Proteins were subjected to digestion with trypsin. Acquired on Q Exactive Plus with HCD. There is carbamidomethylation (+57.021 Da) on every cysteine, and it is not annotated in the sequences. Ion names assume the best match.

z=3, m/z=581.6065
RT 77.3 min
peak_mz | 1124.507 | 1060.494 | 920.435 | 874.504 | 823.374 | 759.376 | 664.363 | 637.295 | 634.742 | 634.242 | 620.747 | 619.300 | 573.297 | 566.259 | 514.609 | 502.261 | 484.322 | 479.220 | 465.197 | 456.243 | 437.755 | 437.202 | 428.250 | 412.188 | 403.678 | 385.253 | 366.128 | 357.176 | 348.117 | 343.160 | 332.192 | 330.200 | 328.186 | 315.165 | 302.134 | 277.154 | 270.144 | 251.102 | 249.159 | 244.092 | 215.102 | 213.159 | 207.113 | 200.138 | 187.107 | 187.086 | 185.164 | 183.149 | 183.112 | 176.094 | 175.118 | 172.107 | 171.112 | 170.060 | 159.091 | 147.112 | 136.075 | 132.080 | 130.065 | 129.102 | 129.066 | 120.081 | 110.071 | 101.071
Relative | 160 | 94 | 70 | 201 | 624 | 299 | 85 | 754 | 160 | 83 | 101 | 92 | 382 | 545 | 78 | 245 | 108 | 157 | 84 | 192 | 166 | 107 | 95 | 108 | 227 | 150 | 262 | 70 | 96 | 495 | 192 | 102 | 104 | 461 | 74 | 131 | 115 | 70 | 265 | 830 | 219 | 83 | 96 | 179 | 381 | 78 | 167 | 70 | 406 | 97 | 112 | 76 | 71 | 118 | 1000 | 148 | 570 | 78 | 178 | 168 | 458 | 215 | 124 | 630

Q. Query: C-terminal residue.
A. Lysine (K).

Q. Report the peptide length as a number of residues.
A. It has 16 residues.

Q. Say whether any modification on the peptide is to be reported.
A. Yes, list oxidation on M13.

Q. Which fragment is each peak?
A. 159.09 (imm. W), 244.09 (b3), 637.30 (y6), 101.07 (a2), 823.37 (y7), 136.08 (imm. Y), 566.26 (y5), 343.16 (b4), 315.17 (y3-NH3), 129.07 (b2), 573.30 (y6-CH4SO), 187.11 (int. DV-CO), 759.38 (y7-CH4SO), 249.16 (int. IY-CO), 366.13 (int. YSD), 502.26 (y5-CH4SO), 403.68 (y7-NH3++), 215.10 (int. DV), 456.24 (b5), 332.19 (y3), 129.10 (y1-H2O), 185.16 (int. VI-CO), 1124.51 (y10), 147.11 (y1), 277.15 (int. IY), 412.19 (y7++), 328.19 (int. DVI), 348.12 (int. YSD-H2O), 428.25 (a5), 619.30 (b6), 465.20 (int. YSDV), 213.16 (int. VI), 302.13 (int. SDV), 251.10 (int. YS), 920.44 (b9)

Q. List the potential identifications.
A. GADVIYSDVWASM[+15.9949]GQK - confident, 99%

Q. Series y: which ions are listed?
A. y1, y3, y5, y6, y7 and y10.

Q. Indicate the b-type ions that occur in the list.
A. b2, b3, b4, b5, b6 and b9.

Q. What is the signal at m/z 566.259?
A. The ion y5 accounts for m/z 566.259: the last 5 residues (SMGQK), charge 1+.

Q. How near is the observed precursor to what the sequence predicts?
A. Expected m/z 581.6067; deviation -0.3 ppm.